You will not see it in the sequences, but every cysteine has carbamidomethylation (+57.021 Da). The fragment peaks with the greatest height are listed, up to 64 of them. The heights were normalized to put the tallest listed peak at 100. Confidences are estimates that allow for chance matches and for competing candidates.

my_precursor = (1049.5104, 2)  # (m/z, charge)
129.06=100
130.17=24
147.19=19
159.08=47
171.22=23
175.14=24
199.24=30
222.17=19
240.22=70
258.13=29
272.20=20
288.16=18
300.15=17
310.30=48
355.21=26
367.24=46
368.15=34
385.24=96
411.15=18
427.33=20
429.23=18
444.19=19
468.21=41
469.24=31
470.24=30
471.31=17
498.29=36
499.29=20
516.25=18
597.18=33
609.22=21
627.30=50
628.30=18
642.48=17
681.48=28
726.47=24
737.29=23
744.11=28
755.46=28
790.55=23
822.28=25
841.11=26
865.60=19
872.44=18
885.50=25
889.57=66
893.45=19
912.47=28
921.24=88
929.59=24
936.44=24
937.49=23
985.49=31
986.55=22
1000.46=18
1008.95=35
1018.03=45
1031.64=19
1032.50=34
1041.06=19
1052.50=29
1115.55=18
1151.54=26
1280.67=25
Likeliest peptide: EKPTWLEVDAGKM(+15.99)EGTYK (near certain)
Mods: oxidation on M13
Monoisotopic mass: 2097.0089 Da
Mass error: -1.2 ppm
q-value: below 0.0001
Stretches of unproven order: T4-W5, E7-V8
Assigned peaks:
ion	m/z
y_1-H2O	129.06
y_1	147.19
Imm-W	159.08
b_2-H2O	240.22
b_2	258.13
y_2	310.30
b_3	355.21
y_3	411.15
y_4	468.21
y_5	597.18
b_5	642.48
b_6-H2O	737.29
y_6	744.11
b_6	755.46
y_7	872.44
y_16^2+	921.24
y_8	929.59
y_17^2+	985.49
y_9	1000.46
y_10	1115.55
b_10-H2O	1151.54

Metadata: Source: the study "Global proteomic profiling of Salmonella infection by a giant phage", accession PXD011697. The proteins had been digested by trypsin. The experiment used Orbitrap Fusion Lumos as its mass spectrometer. Fragment m/z values are accurate only to about 0.5.